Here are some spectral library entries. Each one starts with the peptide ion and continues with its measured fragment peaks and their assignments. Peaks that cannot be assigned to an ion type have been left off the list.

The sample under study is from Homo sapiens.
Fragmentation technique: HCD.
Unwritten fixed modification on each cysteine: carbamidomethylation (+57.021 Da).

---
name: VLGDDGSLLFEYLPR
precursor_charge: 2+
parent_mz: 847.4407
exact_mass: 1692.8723
mz: [120.081, 136.076, 175.119, 185.165, 213.159, 255.144, 272.172, 385.207, 385.254, 440.180, 548.317, 677.360, 824.427, 937.515, 1050.604, 1194.654, 1309.684, 1481.719]
intensity: [11, 7, 12, 62, 17, 8, 70, 9, 10, 7, 55, 44, 100, 82, 60, 44, 10, 41]
assignment: ["imm F", "imm Y", "y1+", "a2+", "b2+", "y2-NH3+", "y2+", "b4+", "y3+", "int FEY", "y4+", "y5+", "y6+", "y7+", "y8+", "y10+", "y11+", "y13+"]
Confidence: 0.99

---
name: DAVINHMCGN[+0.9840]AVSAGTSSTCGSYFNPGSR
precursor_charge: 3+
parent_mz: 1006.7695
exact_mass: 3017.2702
mz: [159.077, 175.119, 187.072, 286.140, 399.200, 416.226, 530.269, 557.227, 592.746, 642.279, 650.326, 676.793, 677.339, 685.797, 781.368, 840.400, 927.437, 941.397, 984.454, 998.418, 1113.447, 1144.484, 1184.484, 1245.532, 1255.552, 1283.553, 1332.567, 1352.573, 1370.587, 1419.598, 1423.615, 1441.626, 1498.649, 1520.649, 1577.670, 1735.742]
intensity: [9, 6, 8, 14, 8, 100, 43, 10, 17, 6, 9, 8, 38, 6, 11, 29, 20, 14, 60, 11, 23, 47, 47, 30, 8, 53, 30, 10, 10, 25, 9, 10, 7, 6, 15, 7]
assignment: ["a2+", "y1+", "b2+", "b3+", "y4-NH3+", "y4+", "y5+", "b10++", "b11++", "b12++", "b6+", "b13-H2O++", "y6+", "b13++", "b7+", "y7+", "y8+", "b8+", "y9+", "b9+", "b10+", "y10+", "b11+", "y11+", "a12+", "b12+", "y12+", "b13-H2O+", "b13+", "y13+", "b14-H2O+", "b14+", "b15+", "y14+", "y15+", "y17+"]
Confidence: 0.99